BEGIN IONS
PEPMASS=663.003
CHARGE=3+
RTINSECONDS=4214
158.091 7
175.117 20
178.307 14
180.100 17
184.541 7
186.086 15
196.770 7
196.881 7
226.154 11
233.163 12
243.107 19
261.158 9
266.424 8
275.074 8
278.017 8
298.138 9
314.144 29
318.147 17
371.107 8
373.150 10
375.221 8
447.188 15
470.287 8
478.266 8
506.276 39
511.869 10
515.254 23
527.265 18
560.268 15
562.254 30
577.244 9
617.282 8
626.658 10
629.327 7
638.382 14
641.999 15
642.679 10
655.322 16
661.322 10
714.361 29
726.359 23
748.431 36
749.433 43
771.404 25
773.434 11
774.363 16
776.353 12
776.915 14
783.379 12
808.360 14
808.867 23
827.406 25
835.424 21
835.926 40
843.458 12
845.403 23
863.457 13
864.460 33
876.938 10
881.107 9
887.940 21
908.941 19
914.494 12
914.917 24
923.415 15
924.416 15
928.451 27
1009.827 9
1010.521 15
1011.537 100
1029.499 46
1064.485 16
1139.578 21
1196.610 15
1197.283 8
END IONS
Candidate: [+57.0215]-IM[+15.9949]EIVDAITTTAQSHQR (fairly confident)
Formula: C82H139N25O30S
From protein: ATP-dependent 6-phosphofructokinase, muscle type (PFKM, P08237)
Neutral mass: 1985.987 Da
Order taken from the database: V5-D6, S14-Q16
What each peak is:
158.09: y1-NH3
175.12: y1
318.15: b2
447.19: b3
515.25: y9 2+
527.27: y4
560.27: b4
655.32: y5
714.36: y13 2+
726.36: y6
774.36: b6
827.41: y7
835.42: y15 2+
835.93: y15 2+ iso1
845.40: b7
876.94: y16-CH4SO 2+
908.94: y16 2+
928.45: y8
1029.50: y9

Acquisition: Sample species: Homo sapiens. Proteolytic enzyme: trypsin. The instrument in this experiment was Orbitrap Fusion Lumos; ions were fragmented by HCD.